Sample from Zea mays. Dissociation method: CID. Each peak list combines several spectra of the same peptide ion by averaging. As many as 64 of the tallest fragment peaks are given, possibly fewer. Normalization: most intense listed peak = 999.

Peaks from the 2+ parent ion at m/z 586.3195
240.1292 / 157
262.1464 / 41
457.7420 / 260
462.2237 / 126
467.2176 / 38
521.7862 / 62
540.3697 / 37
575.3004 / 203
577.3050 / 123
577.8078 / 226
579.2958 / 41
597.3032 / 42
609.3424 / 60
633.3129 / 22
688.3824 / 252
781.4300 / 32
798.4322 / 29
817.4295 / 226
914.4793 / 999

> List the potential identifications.
EKPELLAESR (99%)

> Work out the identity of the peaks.
- 240.1292: b2-H2O
- 262.1464: y2
- 457.7420: y8++
- 462.2237: y4
- 521.7862: y9++
- 575.3004: y5
- 577.3050: parent-H2O++
- 577.8078: parent-NH3++
- 579.2958: b5-H2O
- 597.3032: b5
- 688.3824: y6
- 781.4300: b7
- 817.4295: y7
- 914.4793: y8